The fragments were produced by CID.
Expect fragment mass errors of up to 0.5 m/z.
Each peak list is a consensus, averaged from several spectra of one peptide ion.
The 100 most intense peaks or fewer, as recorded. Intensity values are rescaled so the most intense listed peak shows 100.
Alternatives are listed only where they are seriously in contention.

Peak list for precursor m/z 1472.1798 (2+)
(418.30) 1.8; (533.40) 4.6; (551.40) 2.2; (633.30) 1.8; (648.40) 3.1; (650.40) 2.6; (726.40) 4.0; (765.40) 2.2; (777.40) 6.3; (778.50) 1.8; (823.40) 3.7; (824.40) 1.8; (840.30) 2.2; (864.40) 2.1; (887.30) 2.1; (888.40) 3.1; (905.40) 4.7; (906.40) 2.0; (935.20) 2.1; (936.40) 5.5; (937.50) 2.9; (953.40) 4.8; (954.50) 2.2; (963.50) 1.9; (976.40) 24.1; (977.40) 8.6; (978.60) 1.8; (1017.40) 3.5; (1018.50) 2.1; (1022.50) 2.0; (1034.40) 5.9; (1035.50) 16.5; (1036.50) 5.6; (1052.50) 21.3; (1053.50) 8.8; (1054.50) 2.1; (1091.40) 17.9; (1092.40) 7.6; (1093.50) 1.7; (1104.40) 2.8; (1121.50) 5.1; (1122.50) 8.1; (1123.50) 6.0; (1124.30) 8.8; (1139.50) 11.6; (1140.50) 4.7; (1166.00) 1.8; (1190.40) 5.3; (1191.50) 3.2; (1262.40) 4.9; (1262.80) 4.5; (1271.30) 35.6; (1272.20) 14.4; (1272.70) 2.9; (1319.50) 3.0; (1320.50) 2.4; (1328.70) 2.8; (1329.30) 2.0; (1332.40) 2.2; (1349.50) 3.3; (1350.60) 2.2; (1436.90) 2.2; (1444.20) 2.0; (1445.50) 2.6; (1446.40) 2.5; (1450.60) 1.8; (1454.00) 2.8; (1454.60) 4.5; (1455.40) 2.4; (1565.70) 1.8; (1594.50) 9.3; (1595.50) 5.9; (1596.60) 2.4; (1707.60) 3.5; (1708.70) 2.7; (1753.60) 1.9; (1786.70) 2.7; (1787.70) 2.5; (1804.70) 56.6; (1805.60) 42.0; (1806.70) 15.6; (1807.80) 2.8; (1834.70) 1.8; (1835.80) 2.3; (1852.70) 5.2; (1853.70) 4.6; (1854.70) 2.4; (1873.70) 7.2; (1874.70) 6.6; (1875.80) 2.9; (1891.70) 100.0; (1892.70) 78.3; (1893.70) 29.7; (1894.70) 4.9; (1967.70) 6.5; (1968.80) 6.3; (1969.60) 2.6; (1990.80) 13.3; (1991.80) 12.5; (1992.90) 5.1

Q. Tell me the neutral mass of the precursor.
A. 2942.345 Da, calculated as (m/z − 1.00728) × 2.

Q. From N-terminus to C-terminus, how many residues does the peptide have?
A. Peptide length = 27 residues.

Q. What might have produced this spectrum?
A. ASEDPLLNLVSPLDC(+57.02)EVDAQEDDSVGR
Confidence: 99%

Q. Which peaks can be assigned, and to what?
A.
726.40: b7
777.40: y7
778.50: y7 13C
823.40: b8-NH3
824.40: b8-NH3 13C
840.30: b8
887.30: y8-H2O
888.40: y8-NH3
905.40: y8
906.40: y8 13C
936.40: b9-NH3
937.50: b9-NH3 13C
953.40: b9
954.50: b9 13C
976.40: y9
977.40: y9 13C
1034.40: b10-H2O
1035.50: b10-NH3
1036.50: b10-NH3 13C
1052.50: b10
1053.50: b10 13C
1091.40: y10
1092.40: y10 13C
1121.50: b11-H2O
1122.50: b11-NH3
1123.50: b11-NH3 13C
1139.50: b11
1140.50: b11 13C
1190.40: y11
1191.50: y11 13C
1271.30: y23++
1319.50: y12
1320.50: y12 13C
1328.70: y24++
1594.50: y14
1595.50: y14 13C
1707.60: y15
1708.70: y15 13C
1786.70: y16-H2O
1804.70: y16
1805.60: y16 13C
1835.80: b17-NH3
1852.70: b17
1853.70: b17 13C
1873.70: y17-H2O
1891.70: y17
1892.70: y17 13C
1990.80: y18
1991.80: y18 13C